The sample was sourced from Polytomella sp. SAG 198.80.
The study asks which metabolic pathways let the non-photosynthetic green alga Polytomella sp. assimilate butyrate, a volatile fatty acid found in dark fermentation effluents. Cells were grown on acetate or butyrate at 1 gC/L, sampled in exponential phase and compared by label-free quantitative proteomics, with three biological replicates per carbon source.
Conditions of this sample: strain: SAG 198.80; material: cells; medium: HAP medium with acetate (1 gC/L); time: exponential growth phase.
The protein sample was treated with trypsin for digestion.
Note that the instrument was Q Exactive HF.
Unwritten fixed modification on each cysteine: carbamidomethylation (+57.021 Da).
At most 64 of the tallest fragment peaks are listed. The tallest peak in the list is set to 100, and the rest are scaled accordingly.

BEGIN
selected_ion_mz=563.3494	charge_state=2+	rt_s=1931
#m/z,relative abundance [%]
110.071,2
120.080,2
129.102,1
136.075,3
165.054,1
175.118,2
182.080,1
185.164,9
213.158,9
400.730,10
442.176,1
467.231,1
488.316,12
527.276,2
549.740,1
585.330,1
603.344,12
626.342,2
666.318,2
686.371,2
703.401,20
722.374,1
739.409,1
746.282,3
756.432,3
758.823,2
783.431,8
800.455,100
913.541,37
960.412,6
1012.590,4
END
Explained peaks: 175.12 is y1 +R, 488.32 is y4 +TLV, 703.40 is y6 +TN, 800.46 is y7 +P, 400.73 is y7^2+, 913.54 is y8 +L, 213.16 is b2 +LV, 585.33 is y5-NH3, 783.43 is y7-NH3, 185.16 is a2, 527.28 is internal-PTNTL
Match: LVLPTNTLVR
Certainty: 0.99
Runners-up: none found
Modifications: none | Elemental formula: C51H92N14O14 | Mass error: -6.7 ppm | Intensity explained: 80% | Bond coverage: 5 of 9 | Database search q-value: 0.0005 | Residues whose order the peaks leave open: L1-V2, T5-N6, T7-V9